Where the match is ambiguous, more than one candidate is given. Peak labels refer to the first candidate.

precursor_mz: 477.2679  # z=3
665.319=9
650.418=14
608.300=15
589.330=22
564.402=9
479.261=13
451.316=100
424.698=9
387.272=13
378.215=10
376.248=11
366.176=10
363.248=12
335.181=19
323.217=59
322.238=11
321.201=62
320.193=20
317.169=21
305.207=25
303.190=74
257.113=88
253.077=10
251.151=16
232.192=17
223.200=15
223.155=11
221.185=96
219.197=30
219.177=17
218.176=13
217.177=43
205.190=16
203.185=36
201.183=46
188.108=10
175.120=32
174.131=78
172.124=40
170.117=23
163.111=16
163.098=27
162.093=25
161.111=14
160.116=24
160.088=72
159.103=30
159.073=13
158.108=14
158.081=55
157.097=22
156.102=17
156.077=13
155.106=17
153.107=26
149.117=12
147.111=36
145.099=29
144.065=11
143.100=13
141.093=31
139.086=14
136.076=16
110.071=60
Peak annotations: 110.071 H immonium; 223.155 a2; 251.151 b2; 366.176 b3; 424.698 b8-H2O^2+; 451.316 y1; 479.261 b4; 564.402 y2; 608.300 b5; 665.319 b6
Peptide call: HLDLEGNSIK[iTRAQ8plex]
ID confidence: fairly confident
Modified residues: an iTRAQ 8-plex tag on K10
Calculated monoisotopic mass: 1428.7879 Da
Error: -4.2 ppm
Matched intensity: 14%
Protein match: Leucine-rich repeat-containing protein 47-like (C7M84_018891, A0A423SG83)
Order not fixed by the main ion series: H1-L2, N7-S8

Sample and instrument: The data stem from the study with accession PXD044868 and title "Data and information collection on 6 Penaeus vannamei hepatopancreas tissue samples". Sample source (organism): Penaeus vannamei. The sample: material: hepatopancreas; treatment: white spot syndrome virus infection; time: 12 h post infection. The protein sample was treated with trypsin for digestion. Instrument for these spectra: Q Exactive HF.